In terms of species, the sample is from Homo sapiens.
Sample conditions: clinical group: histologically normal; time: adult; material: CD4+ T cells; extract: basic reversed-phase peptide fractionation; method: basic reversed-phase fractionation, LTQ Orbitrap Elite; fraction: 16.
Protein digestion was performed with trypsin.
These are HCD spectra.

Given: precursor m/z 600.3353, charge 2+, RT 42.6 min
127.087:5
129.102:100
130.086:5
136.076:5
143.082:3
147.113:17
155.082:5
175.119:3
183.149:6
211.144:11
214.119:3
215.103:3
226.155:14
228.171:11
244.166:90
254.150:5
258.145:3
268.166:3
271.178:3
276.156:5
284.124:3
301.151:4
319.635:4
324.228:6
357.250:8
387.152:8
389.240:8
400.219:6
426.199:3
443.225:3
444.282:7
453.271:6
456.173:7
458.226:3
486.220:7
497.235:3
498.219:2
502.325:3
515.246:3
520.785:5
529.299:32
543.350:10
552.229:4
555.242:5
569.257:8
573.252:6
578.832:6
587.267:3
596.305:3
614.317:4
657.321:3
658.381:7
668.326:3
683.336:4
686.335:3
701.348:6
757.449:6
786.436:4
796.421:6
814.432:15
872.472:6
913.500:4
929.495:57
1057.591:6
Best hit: (+43.01)-VKGDVDVSLPK
P(correct): 0.99
Chemical formula: C52H90N14O18
Mass error: +0.2 ppm
Bonds covered: 10 of 10
Order not fixed by the main ion series: none
Fragment annotation:
127.087:5 [unassigned]
129.102:100 [y1-H2O]
130.086:5 [y1-NH3]
136.076:5 [unassigned]
143.082:3 [b1]
147.113:17 [y1]
155.082:5 [unassigned]
175.119:3 [unassigned]
183.149:6 [LP-CO internal]
211.144:11 [LP internal]
214.119:3 [unassigned]
215.103:3 [DV internal]
226.155:14 [y2-H2O]
228.171:11 [unassigned]
244.166:90 [y2]
254.150:5 [b2-NH3]
258.145:3 [unassigned]
268.166:3 [unassigned]
271.178:3 [b2]
276.156:5 [unassigned]
284.124:3 [unassigned]
301.151:4 [KGD internal]
319.635:4 [unassigned]
324.228:6 [unassigned]
357.250:8 [y3]
387.152:8 [GDVD internal]
389.240:8 [unassigned]
400.219:6 [KGDV internal]
426.199:3 [b4-NH3]
443.225:3 [b4]
444.282:7 [y4]
453.271:6 [unassigned]
456.173:7 [unassigned]
458.226:3 [unassigned]
486.220:7 [unassigned]
497.235:3 [unassigned]
498.219:2 [unassigned]
502.325:3 [unassigned]
515.246:3 [unassigned]
520.785:5 [y10-NH3^2]
529.299:32 [y10^2]
543.350:10 [y5]
552.229:4 [unassigned]
555.242:5 [unassigned]
569.257:8 [unassigned]
573.252:6 [unassigned]
578.832:6 [unassigned]
587.267:3 [unassigned]
596.305:3 [unassigned]
614.317:4 [unassigned]
657.321:3 [b6]
658.381:7 [y6]
668.326:3 [unassigned]
683.336:4 [unassigned]
686.335:3 [unassigned]
701.348:6 [unassigned]
757.449:6 [y7]
786.436:4 [unassigned]
796.421:6 [unassigned]
814.432:15 [unassigned]
872.472:6 [y8]
913.500:4 [unassigned]
929.495:57 [y9]
1057.591:6 [y10]